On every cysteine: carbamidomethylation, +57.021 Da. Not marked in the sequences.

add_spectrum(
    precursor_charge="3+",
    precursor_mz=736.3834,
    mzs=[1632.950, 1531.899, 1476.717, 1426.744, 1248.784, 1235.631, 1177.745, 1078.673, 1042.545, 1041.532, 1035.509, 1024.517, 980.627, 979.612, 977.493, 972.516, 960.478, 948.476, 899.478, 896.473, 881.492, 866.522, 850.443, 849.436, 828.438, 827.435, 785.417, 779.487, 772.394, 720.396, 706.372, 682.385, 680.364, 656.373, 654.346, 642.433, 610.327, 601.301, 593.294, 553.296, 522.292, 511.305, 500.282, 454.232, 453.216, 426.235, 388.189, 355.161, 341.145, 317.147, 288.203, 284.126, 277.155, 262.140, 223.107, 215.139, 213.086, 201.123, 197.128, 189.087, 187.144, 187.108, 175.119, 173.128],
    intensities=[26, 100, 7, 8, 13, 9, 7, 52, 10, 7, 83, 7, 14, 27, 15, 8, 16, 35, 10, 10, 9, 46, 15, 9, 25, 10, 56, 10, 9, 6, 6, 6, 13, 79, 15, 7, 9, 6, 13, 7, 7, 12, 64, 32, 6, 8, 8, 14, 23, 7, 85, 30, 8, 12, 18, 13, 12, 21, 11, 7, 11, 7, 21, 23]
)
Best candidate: VTPDQIFK(+43.01)SISYEGVPDIR
Estimated confidence: 90%
Other possibilities: none in contention
PTMs: carbamylation on K8
Precursor error: +0.6 ppm
Intensity explained: 48%
Stretches of unproven order: V1-T2, P3-I6, F7-K8, S9-I10, G14-V15, P16-D17
Explained peaks: {"y1": 175.119, "y2": 288.203, "y4": 500.282, "y6": 656.373, "y7": 785.417, "y8": 948.476, "y9": 1035.509, "y11": 1235.631, "b2": 201.123, "b6": 654.346, "b8": 972.516, "b17++": 960.478, "b9-H2O": 1041.532, "a2": 173.128, "int. VP": 197.128, "int. PD": 213.086, "int. PDQ": 341.145, "int. PDQI": 454.232, "int. PDQIF": 601.301, "int. PDQIFK(+43.01)": 772.394}

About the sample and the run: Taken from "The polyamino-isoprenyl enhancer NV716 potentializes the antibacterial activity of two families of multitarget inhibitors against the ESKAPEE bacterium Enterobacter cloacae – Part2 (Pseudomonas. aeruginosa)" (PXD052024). Derived from Pseudomonas aeruginosa BWHPSA046. Sample details: strain: PAO1; material: total cell lysate; extract: streptavidin enrichment of desthiobiotin-clicked proteins. The peptides result from digestion with trypsin. Mass spectrometer used: Q Exactive Plus. Fragments with a clear isotope pattern were recalculated as singly charged ions.